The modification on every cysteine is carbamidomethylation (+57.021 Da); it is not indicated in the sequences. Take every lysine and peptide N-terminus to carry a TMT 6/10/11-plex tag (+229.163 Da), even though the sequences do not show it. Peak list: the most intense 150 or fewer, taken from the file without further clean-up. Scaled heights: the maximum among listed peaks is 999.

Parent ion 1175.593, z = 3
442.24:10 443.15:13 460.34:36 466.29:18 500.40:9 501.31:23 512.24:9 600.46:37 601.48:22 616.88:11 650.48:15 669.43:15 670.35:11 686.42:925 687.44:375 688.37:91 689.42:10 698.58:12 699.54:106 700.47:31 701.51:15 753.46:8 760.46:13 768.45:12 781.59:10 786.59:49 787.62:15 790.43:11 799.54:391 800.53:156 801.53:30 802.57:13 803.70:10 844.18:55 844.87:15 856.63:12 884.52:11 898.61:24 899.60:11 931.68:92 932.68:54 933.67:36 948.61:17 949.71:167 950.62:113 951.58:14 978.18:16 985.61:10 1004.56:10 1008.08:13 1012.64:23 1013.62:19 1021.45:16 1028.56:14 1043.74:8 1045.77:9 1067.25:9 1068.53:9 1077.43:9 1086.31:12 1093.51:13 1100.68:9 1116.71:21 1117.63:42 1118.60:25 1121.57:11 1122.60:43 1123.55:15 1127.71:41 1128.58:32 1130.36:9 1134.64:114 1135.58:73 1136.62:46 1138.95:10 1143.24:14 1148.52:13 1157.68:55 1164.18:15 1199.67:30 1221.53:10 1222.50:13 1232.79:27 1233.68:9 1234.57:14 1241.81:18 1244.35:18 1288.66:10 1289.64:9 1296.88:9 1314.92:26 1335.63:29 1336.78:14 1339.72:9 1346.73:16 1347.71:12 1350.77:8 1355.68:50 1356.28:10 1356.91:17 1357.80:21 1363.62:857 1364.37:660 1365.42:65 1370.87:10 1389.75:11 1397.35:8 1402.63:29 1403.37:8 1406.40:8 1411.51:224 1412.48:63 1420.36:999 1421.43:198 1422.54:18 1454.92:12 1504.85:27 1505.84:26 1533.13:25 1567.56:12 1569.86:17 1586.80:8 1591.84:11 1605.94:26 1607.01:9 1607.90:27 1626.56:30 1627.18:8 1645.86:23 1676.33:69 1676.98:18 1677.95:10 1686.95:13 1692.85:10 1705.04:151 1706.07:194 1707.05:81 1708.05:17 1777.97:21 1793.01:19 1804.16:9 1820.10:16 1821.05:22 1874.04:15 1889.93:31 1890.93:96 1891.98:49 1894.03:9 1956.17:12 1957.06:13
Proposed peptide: LSAVVSYPN(deam)ADSATVSYDVDLDNVLPEWVR
How sure: 0.55
Also possible: something else [0.45]
Observed mass: 3523.757 Da
Explained peaks:
| m/z | ion |
|---|---|
| 460.34 | y3+ |
| 686.42 | y5+ |
| 799.54 | y6+ |
| 898.61 | y7+ |
| 1012.64 | y8+ |
| 1127.71 | y9+ |
| 1355.68 | y11+ |
| 501.31 | b3+ |
| 600.46 | b4+ |
| 699.54 | b5+ |
| 786.59 | b6+ |
| 949.71 | b7+ |
| 1232.79 | b10+ |
| 1706.07 | b15+ |
| 1199.67 | b21++ |
| 1363.62 | b24++ |
| 1420.36 | b25++ |
| 1626.56 | b28++ |
| 931.68 | b7-H2O+ |
| 1411.51 | b25-H2O++ |
| 687.44 | y5+ isotope |
| 700.47 | b5+ isotope |
| 787.62 | b6+ isotope |
| 800.53 | y6+ isotope |
| 899.60 | y7+ isotope |
| 932.68 | b7-H2O+ isotope |
| 950.62 | b7+ isotope |
| 1128.58 | y9+ isotope |
| 1233.68 | b10+ isotope |
| 1707.05 | b15+ isotope |

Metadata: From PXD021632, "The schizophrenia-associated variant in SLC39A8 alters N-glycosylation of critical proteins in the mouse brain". Cortex lysed in SDS, S-trap tryptic digestion, N-glycopeptide enrichment by HILIC and multi-lectin (ConA, WGA, RCA120), PNGase F deglycosylation, TMT 10-plex labelling, high-pH fractionation into 15 fractions, Orbitrap Fusion Lumos LC-MS/MS. Sample details: organism: Mus musculus; material: cerebral cortex; time: adult; extract: N-glycopeptides (HILIC and multi-lectin enrichment, PNGase F deglycosylated); fraction: 12. Enzyme: trypsin. Tandem mass spectra were obtained on Orbitrap Fusion Lumos by means of CID fragmentation. MS2 resolution: low (0.5 m/z tolerance).